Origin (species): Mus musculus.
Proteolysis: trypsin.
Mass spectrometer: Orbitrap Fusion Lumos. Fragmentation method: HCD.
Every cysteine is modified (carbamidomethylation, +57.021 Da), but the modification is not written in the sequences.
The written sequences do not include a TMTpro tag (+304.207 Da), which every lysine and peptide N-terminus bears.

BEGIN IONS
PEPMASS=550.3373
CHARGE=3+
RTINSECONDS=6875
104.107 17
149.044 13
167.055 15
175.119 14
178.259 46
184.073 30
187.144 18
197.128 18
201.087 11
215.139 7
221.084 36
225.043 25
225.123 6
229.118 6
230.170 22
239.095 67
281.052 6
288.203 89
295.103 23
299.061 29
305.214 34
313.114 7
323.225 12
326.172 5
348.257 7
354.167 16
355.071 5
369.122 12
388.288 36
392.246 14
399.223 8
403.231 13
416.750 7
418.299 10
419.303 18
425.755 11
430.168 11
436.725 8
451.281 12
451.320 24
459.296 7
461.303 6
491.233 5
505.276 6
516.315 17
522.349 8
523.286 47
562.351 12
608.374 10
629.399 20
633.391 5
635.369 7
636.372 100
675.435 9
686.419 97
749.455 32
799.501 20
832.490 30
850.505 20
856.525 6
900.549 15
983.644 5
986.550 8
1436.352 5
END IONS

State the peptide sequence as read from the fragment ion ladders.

The precursor appears at m/z 550.3373 with charge 3+; its neutral mass is 1647.990 Da.

y-ion series, C-terminus onward, starting at 19.018 (water plus a proton):
y1 175.119: +156.101 = R
y2 288.203: +113.084 = L/I
y3 403.231: +115.028 = D
y4 516.315: +113.084 = L/I
y5 629.399: +113.084 = L/I
y6 686.419: +57.020 = G
y7 799.501: +113.082 = L/I
y8 900.549: +101.048 = T
From the last y ion to the intact peptide (MH+): 748.45 = an unassigned stretch

b-ion ladder, read starting at the N-terminus, from a single proton (1.007):
b1 392.246: +391.239 = S with the terminal +304.21
b2 523.286: +131.040 = M
b3 636.372: +113.086 = L/I
b4 749.455: +113.083 = L/I
b5 850.505: +101.050 = T

SMLLTLGLIDLR matches; calculated mass 1647.992 Da. Caveat: nothing in these steps tells L from I.

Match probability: 99%
Peak assignments:
175.119: y1
187.144: int(LT-CO)
197.128: int(LT-H2O)
215.139: int(LT)
229.118: int(ID)
288.203: y2
305.214: cleaved tag
392.246: b1
399.223: int(GLID)
403.231: y3
505.276: b2-H2O
516.315: y4
523.286: b2
608.374: a3
629.399: y5
636.372: b3
686.419: y6
749.455: b4
799.501: y7
832.490: b5-H2O
850.505: b5
900.549: y8